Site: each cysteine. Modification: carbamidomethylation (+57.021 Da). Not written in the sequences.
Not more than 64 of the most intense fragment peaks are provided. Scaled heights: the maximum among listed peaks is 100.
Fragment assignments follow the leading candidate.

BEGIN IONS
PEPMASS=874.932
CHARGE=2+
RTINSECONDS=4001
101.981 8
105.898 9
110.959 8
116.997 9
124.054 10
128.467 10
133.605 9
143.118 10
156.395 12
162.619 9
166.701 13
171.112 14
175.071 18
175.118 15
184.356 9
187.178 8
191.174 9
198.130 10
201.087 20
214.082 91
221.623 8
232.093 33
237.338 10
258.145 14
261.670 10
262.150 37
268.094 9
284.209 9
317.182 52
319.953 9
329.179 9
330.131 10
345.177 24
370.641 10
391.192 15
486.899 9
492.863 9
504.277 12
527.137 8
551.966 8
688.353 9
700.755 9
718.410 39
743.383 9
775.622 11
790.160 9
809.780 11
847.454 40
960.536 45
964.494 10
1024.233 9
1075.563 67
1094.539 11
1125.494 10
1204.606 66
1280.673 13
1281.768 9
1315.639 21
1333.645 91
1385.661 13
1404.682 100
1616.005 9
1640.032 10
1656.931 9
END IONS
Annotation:
y1 175.118
y2 262.150
y3 391.192
y4 504.277
y6 718.410
y7 847.454
y8 960.536
y9 1075.563
y10 1204.606
y11 1333.645
y12 1404.682
b2 175.071
b3 232.093
b4 345.177
y11-H2O 1315.639
b3-H2O 214.082
a4 317.182
int GL-CO 143.118
int GL 171.112
int AE 201.087
int SGL 258.145
int AEE 330.131
Possible peptides:
* SSGLAEEDLETLLQ[+0.9840]SR 99%
Monoisotopic mass: 1747.8476 Da | Intensity explained: 68% | Protein match: Citramalyl-CoA lyase, mitochondrial (CLYBL, Q8N0X4) | Location: 112-127 | Taxon: Homo sapiens | Precursor neutral mass: 1747.849 Da | Residues whose order the peaks leave open: T11-L12

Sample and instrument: The sample was prepared from Homo sapiens. Sample details: clinical group: histologically normal; time: adult; material: liver; extract: basic reversed-phase peptide fractionation; method: basic reversed-phase fractionation, LTQ Orbitrap Velos; fraction: 22. Fragmentation | HCD.